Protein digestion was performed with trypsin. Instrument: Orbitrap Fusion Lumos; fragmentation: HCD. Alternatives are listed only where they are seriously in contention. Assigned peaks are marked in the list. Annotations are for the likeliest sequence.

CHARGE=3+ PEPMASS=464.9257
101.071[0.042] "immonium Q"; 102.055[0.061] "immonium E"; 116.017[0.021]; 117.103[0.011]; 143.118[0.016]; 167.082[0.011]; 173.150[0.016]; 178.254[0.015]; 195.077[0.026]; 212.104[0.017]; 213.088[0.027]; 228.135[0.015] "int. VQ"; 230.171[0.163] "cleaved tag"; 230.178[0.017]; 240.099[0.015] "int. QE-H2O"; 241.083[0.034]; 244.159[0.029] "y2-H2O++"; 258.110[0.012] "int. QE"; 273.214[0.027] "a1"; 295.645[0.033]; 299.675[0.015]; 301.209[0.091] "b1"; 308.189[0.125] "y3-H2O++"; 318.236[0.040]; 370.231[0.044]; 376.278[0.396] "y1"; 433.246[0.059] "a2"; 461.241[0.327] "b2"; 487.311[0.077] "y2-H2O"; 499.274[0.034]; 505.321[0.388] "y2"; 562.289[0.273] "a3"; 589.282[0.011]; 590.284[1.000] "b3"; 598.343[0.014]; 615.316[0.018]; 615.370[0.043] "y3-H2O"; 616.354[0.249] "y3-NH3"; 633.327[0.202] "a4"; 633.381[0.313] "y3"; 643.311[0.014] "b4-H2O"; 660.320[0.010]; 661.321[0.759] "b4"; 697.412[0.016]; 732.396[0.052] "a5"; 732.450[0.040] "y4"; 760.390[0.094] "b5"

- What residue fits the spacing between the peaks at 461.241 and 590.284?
  The difference is 129.043, which corresponds to glutamate (E), residue mass 129.043.

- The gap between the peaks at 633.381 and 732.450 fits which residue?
  Peak-to-peak difference 99.069; matches valine (V), residue mass 99.068.

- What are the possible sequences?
  [TMT6plex]-AC[Carbamidomethyl]EAVQEK[TMT6plex]
Posterior probability: 99%
Not ruled out: nothing close

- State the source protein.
  Formylmethanofuran dehydrogenase subunit E region (Dhaf_0346, B8G1P0), residues 26 to 33.

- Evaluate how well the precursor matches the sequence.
  Theoretical m/z = 464.9234, thus error = +4.9 ppm.

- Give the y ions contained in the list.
  y1, y2, y3 and y4.